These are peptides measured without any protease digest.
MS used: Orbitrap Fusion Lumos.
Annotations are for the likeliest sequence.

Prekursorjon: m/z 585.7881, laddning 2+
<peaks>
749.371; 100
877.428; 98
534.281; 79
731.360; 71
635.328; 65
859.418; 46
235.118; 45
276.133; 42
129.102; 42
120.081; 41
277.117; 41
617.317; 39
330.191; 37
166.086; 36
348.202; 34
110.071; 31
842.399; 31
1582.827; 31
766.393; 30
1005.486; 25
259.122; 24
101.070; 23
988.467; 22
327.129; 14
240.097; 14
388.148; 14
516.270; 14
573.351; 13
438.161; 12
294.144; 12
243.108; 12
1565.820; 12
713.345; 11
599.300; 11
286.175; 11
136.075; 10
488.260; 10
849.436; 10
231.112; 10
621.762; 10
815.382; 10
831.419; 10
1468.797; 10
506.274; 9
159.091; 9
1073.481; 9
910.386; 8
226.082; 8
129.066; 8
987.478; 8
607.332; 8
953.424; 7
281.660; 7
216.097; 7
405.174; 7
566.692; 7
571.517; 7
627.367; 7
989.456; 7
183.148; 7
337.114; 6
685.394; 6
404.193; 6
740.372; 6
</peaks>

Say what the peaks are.
101.070 immonium Q
110.071 immonium H
120.081 immonium F
159.091 immonium W
166.086 y1+
216.097 TN internal
235.118 b2+
243.108 NQ internal
276.133 y2-H2O+
277.117 y2-NH3+
294.144 y2+
330.191 b3-H2O+
348.202 b3+
404.193 y3-H2O+
405.174 y3-NH3+
516.270 b4-H2O+
534.281 b4+
607.332 a5+
617.317 b5-H2O+
635.328 b5+
731.360 b6-H2O+
740.372 PIWTNQ internal
749.371 b6+
849.436 a7+
859.418 b7-H2O+
877.428 b7+
987.478 b8-H2O+
988.467 b8-NH3+
1005.486 b8+

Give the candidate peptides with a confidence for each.
HPIWTNQQF
Chance of being right: 99%

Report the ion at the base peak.
m/z 749.371 represents b6+, namely the first 6 residues (HPIWTN), charge 1+.

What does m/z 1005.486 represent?
It is b8+ at m/z 1005.486: the first 8 residues (HPIWTNQQ), charge 1+.

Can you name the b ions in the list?
b2, b3, b4, b5, b6, b7 and b8.

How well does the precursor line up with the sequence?
From the calculated m/z, 585.7882, an error of -0.1 ppm follows.